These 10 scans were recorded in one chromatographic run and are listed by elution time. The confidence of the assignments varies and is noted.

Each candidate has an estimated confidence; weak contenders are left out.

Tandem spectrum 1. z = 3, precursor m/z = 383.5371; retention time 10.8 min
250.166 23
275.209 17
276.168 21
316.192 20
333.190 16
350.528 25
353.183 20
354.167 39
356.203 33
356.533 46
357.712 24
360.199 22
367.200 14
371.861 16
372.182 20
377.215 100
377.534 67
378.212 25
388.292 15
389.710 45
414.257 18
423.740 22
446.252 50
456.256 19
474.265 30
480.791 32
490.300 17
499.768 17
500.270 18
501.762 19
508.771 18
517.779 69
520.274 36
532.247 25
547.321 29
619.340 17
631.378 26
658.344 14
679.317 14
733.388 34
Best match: QELM(ox)DQLKK, firm, 99%
Annotated peaks:
  250.166 y4-NH3^2
  275.209 y2
  316.192 y5^2
  353.183 b3-H2O
  354.167 b3-NH3
  357.712 y6-CH4SO^2
  377.534 prec-H2O^3
  388.292 y3
  389.710 y6^2
  446.252 y7^2
  631.378 y5

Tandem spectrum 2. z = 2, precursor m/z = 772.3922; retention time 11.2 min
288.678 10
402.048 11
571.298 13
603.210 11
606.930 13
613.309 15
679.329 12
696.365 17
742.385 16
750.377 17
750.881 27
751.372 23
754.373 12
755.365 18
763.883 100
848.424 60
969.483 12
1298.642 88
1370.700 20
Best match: VAMTHRPGGVYEAR, good, 90%
Annotated peaks:
  571.298 y10^2
  613.309 y11-NH3^2
  679.329 b6-NH3
  696.365 b6
  751.372 y7
  763.883 prec-NH3^2
  848.424 y8
  1298.642 b12

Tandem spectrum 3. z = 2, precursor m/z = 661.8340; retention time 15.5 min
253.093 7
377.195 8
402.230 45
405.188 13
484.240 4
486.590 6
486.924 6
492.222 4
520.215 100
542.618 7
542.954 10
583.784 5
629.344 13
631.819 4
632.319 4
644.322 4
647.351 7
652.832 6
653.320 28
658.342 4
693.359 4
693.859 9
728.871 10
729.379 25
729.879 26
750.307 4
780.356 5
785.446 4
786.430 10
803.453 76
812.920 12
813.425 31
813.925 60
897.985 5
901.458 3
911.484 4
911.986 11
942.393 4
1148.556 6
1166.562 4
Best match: (pyro)-QGVHDPEFVRR, good, 90%
Annotated peaks:
  253.093 int. HD
  377.195 a4
  402.230 y6^2
  405.188 b4
  492.222 a5
  520.215 b5
  629.344 int. PEFVR
  652.832 prec-H2O^2
  653.320 prec-NH3^2
  785.446 y6-H2O
  786.430 y6-NH3
  803.453 y6
  901.458 y7-NH3
  1148.556 b10

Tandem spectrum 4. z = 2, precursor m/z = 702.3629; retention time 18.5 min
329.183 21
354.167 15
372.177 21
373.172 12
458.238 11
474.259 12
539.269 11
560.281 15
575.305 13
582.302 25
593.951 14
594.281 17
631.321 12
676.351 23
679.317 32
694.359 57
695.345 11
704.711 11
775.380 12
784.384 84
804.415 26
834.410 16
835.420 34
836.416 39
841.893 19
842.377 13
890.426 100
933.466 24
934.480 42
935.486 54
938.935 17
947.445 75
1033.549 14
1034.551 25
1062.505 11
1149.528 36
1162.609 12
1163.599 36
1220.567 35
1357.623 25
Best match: EIEVVC(cam)EEIKR, good, 90%
Annotated peaks:
  329.183 y5-NH3^2
  354.167 b3-H2O
  372.177 b3
  458.238 y7-H2O^2
  834.410 y6
  933.466 y7
Probable co-eluting peptide: TLNPDPLHASEEGATTTEPK (3+), giving y4 474.259, y5 575.305, y6 676.351, y8 804.415, y11 1149.528, y12 1220.567, y13 1357.623

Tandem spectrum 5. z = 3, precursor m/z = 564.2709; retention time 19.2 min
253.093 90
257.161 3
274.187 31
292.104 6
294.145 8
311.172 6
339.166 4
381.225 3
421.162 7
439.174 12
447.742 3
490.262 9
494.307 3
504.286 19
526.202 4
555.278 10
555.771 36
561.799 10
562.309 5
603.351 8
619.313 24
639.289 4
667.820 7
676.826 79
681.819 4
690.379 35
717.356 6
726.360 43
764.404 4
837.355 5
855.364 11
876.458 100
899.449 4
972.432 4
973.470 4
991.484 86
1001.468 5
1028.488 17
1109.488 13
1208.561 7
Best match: (pyro)-QQVDDDLRDEIHPK, firm, 99%
Annotated peaks:
  311.172 a3
  339.166 b3
  381.225 y3
  447.742 y7^2
  494.307 y4
  504.286 y8^2
  561.799 y9^2
  619.313 y10^2
  667.820 y11-H2O^2
  676.826 y11^2
  717.356 y12-H2O^2
  726.360 y12^2
Probable co-eluting peptide: HDWSLSEVR (2+), giving b2 253.093, y2 274.187, b3 439.174, y4 490.262, b4 526.202, b5 639.289, y6 690.379, b7 855.364, y7 876.458, y8 991.484

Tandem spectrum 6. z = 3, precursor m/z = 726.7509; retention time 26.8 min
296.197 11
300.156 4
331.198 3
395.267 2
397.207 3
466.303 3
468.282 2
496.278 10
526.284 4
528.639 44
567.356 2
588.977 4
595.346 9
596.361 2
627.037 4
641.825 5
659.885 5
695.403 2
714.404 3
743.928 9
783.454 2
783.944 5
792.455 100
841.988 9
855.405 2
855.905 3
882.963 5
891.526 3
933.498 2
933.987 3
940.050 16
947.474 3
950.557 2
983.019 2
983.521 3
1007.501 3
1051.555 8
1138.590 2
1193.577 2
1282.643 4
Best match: VAEPVVPPAPSAIPPGLRPSAR, good, 90%
Annotated peaks:
  296.197 int. PVV
  300.156 b3
  397.207 b4
  468.282 a5
  496.278 b5
  595.346 b6
  627.037 y19^3
  659.885 y13^2
  695.403 y14^2
  743.928 y15^2
  783.454 y16-H2O^2
  783.944 y16-NH3^2
  792.455 y16^2
  841.988 y17^2
  891.526 y18^2
  940.050 y19^2
  950.557 y9

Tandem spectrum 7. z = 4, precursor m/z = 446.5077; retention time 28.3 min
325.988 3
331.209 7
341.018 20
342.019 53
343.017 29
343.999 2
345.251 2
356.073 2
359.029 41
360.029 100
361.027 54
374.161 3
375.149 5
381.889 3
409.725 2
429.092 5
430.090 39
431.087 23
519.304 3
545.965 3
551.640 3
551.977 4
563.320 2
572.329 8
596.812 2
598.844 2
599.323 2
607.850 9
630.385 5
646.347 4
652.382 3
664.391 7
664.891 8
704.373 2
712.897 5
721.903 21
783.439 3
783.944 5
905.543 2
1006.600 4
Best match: LNLDLAHTFKGDLVVK, good, 90%
Annotated peaks:
  345.251 y3
  381.889 y10^3
  519.304 y14^3
  563.320 y10-H2O^2
  572.329 y10^2
  598.844 y11-H2O^2
  607.850 y11^2
  630.385 y6
  664.391 y12^2
  664.891 y12^2 isotope
  712.897 y13-H2O^2
  721.903 y13^2
  905.543 y8
  1006.600 y9

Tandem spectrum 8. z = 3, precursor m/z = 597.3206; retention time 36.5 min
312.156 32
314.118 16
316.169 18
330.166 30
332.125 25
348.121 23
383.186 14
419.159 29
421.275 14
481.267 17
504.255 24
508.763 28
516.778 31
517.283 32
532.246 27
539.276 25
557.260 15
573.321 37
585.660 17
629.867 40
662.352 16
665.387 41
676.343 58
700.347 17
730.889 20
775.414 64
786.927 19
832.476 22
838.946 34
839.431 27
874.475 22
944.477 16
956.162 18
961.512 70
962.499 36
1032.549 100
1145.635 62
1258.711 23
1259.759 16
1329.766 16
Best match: LSEMALLASVVHTYQK, firm, 99%
Annotated peaks:
  312.156 b3-H2O
  316.169 int. MAL
  330.166 b3
  348.121 int. SEM
  419.159 int. SEMA
  481.267 y8^2
  516.778 y9^2
  517.283 y9^2 isotope
  532.246 b5
  539.276 y4
  573.321 y10^2
  629.867 y11^2
  665.387 y12^2
  676.343 y5
  730.889 y13^2
  775.414 y6
  838.946 y15^2
  874.475 y7
  944.477 y8-NH3
  961.512 y8
  1032.549 y9
  1145.635 y10
  1258.711 y11
  1329.766 y12

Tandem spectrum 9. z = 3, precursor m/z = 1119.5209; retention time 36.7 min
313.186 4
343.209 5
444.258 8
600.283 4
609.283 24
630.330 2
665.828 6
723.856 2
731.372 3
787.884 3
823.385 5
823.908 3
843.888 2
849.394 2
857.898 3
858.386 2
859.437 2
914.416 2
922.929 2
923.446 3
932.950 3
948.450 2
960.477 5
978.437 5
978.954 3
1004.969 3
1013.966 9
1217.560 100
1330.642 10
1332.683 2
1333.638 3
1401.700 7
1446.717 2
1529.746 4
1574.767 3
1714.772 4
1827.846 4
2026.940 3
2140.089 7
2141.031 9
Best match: YSMPFFVHPYADC(cam)VLQALPC(cam)TQTADTPAR, good, 90%
Annotated peaks:
  313.186 int. LQA
  343.209 y3
  444.258 y4
  600.283 y11-H2O^2
  609.283 y11^2
  630.330 y6
  665.828 y12^2
  731.372 y7
  859.437 y8
  914.416 b15^2
  960.477 y9
  978.437 b16^2
  1004.969 b17-H2O^2
  1013.966 b17^2
  1217.560 y11
  1330.642 y12
  1401.700 y13
  1529.746 y14
  1714.772 b14
  1827.846 b15
  2026.940 b17

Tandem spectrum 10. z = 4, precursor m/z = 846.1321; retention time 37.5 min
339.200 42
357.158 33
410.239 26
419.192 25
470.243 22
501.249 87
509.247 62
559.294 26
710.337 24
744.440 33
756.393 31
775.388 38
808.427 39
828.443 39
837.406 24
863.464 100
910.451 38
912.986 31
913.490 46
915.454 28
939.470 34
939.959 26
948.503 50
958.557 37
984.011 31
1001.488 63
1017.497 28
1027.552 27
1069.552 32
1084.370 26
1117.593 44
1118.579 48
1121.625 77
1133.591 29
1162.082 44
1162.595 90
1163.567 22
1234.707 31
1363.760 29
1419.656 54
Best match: MMSGGMPGM(ox)GMPMQLPQIAPGYTPPMGQAAMAK, speculative, 15%; MMSGGMPGMGM(ox)PMQLPQIAPGYTPPMGQAAMAK, speculative, 15%; MM(ox)SGGMPGMGMPMQLPQIAPGYTPPMGQAAMAK, speculative, 15%; MMSGGM(ox)PGMGMPMQLPQIAPGYTPPMGQAAMAK, speculative, 10%; none of these, tentative, 45%
Annotated peaks (best match):
  501.249 y10^2
  710.337 y14^2
  1001.488 y10
  1084.370 b11
  1419.656 y14

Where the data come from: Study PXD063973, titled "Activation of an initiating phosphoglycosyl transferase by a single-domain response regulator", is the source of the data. Derived from Myxococcus xanthus DK 1622. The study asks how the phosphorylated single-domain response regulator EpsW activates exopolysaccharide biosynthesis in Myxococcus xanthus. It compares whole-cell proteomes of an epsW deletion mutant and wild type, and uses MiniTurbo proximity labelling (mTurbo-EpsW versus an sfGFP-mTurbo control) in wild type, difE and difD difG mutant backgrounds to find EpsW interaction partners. Experimental condition: strain: DK1622 background; material: cells. Cleaved with trypsin. Run on Orbitrap Exploris 480, fragmented with HCD.